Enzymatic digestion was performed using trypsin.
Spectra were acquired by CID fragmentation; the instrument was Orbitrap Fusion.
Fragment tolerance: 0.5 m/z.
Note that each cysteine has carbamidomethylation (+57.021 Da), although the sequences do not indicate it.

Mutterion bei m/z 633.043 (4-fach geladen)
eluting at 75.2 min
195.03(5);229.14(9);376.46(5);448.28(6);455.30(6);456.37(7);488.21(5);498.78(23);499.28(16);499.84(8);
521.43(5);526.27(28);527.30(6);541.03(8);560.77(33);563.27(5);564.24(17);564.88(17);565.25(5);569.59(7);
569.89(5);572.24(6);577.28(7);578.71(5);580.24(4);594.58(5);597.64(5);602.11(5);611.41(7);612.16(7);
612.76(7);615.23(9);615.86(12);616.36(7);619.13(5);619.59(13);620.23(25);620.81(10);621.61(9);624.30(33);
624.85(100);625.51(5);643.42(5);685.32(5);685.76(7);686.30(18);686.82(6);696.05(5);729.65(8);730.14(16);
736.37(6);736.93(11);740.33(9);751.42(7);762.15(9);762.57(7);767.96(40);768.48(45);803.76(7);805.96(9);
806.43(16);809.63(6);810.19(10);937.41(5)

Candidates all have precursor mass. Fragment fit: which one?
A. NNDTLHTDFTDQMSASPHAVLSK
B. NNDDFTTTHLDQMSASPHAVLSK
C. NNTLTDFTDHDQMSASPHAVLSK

A
Compare the matched b and y ions: 17 for A, 12 for B and 13 for C.

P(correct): 0.99
Peaks accounted for: 229.14 is b2 | 498.78 is y10^2 | 564.24 is y11^2 | 686.30 is y13^2 | 729.65 is y20^3 | 736.37 is y14^2 | 751.42 is y7 | 805.96 is y22^3 | 810.19 is y15^2